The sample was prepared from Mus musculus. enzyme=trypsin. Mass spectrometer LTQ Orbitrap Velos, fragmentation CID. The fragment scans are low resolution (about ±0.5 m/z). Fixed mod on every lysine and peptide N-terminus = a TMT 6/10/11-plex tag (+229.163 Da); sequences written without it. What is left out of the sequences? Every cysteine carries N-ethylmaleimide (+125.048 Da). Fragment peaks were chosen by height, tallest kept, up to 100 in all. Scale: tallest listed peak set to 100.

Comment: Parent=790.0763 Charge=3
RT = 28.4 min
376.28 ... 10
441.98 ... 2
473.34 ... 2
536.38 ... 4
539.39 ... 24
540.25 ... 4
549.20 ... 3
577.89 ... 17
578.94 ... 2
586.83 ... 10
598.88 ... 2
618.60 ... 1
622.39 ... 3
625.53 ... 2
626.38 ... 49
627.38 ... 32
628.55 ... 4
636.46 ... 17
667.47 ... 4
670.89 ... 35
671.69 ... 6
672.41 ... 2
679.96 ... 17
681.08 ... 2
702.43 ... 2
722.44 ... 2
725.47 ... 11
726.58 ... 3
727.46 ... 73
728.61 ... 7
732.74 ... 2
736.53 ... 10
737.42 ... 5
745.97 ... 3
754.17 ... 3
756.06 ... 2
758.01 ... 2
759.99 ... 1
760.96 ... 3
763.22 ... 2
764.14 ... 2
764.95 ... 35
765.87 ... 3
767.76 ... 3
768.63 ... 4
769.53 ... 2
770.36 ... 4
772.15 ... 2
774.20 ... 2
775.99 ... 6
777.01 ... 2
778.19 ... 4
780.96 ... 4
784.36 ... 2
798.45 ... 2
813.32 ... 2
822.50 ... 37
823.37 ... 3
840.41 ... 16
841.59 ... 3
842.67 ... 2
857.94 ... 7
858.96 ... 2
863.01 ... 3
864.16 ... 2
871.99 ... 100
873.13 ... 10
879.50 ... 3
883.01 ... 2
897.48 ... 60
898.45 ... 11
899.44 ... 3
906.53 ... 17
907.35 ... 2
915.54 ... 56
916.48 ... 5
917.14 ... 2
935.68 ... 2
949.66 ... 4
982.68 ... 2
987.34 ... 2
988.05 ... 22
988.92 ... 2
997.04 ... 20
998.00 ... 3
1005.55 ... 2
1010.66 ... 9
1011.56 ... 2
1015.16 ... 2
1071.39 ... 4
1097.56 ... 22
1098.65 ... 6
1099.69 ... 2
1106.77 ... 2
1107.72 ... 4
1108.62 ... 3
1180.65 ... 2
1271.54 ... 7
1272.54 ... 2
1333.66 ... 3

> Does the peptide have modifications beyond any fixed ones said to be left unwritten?
No, none to report.

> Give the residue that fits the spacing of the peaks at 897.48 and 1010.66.
The difference is 113.18, which corresponds to leucine or isoleucine (L/I), residue mass 113.08.

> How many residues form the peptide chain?
Length: 17 residues.

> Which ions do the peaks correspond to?
915.54 y5, 1271.54 y8, 636.46 y8(2+), 679.96 y9(2+), 736.53 y10(2+), 897.48 b7, 1010.66 b8, 670.89 b11(2+), 727.46 b5 or b12(2+), 1097.56 b9 or b16(2+), 916.48 y5 iso1, 1011.56 b8 iso1, 1272.54 y8 iso1

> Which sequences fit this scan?
MVLPGGLLSQDLWYCYR [strong]

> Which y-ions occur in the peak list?
y5, y8, y9 and y10.

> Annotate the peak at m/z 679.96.
Ion y9(2+) is the peak at m/z 679.96: the last 9 residues (SQDLWYCYR), charge 2+.

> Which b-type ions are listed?
b7, b8 and b11.

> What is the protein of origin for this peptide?
BC035947 protein (BC035947, B2RQY6), residues 1 to 17.